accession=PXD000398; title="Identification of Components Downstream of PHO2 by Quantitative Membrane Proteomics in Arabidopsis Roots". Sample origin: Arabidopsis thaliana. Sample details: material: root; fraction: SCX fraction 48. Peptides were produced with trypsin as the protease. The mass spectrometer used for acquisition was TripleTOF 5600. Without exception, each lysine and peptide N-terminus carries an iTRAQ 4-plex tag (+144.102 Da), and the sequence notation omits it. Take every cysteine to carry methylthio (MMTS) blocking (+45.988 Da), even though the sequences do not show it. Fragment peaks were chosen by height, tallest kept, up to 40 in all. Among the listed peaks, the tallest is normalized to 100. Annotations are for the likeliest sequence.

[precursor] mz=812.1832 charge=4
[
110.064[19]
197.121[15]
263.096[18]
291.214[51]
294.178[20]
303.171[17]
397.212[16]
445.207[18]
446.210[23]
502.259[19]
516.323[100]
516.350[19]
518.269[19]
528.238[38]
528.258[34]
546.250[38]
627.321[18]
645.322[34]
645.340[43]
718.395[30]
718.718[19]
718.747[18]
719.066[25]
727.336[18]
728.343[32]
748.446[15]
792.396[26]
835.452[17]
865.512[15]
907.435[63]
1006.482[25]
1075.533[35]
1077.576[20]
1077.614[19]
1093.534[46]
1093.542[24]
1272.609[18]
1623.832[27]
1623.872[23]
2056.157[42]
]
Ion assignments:
  291.21 y1
  516.32 y3
  718.40 y18+++
  645.34 b5
  792.40 b6
  907.44 b7
  1006.48 b8
  1093.53 b9
  528.26 b4-H2O
  627.32 b5-H2O
  1075.53 b9-H2O
Top candidate: GENTVFDVSPPVMPVSVEHQHVTVPQK
Confidence in the match: 90%
Other candidates: none close
Formula: C139[13C]6H229N37[15N]2O43S
Mass error: +7.5 ppm
Cleavages seen: 7 of 26
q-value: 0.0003
Order not fixed by the main ion series: G1-V5, P10-V24, P25-Q26